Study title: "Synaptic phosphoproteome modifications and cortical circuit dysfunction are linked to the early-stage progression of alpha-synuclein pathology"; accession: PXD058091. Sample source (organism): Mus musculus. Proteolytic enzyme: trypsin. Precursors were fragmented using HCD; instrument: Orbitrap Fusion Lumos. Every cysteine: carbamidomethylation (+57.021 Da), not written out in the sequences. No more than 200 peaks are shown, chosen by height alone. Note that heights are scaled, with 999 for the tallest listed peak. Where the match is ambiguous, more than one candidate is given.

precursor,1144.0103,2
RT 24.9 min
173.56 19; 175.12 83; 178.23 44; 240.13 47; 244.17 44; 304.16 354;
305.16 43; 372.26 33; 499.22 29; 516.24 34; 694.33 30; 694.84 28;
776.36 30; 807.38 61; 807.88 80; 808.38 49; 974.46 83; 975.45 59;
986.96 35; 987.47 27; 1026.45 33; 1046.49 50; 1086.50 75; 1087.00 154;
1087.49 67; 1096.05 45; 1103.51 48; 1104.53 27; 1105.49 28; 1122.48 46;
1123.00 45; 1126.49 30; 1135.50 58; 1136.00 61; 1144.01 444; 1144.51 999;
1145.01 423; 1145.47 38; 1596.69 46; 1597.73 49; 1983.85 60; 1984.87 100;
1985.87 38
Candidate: DAEQTEPEQREPTPYPDER 0.99
Mods: none
Chemical formula: C95H143N27O39
Monoisotopic mass: 2286.0036 Da
Precursor mass error: +1.0 ppm
Share of listed intensity explained: 83%
Cleavages seen: 9 of 18
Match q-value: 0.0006
Protein: Microtubule-associated protein 1A (Map1a, Q9QYR6)
Position in protein: 1916-1934
Species: Mus musculus
Interpreted peaks:
ion	m/z
y1	175.12
y2	304.16
y4	516.24
y6	776.36
y8	974.46
y9	1103.51
y11 2+	694.33
y13 2+	807.38
y18 2+	1086.50
b17	1983.85
y4-NH3	499.22
precursor-NH3 2+	1135.50
precursor 2+	1144.01
y2 isotope	305.16
y13 2+ isotope	807.88
y13 2+ 2nd isotope	808.38
y8 isotope	975.45
y18 2+ isotope	1087.00
y18 2+ 2nd isotope	1087.49
precursor-NH3 2+ isotope	1136.00
precursor 2+ isotope	1144.51
precursor 2+ 2nd isotope	1145.01
b17 isotope	1984.87
b17 2nd isotope	1985.87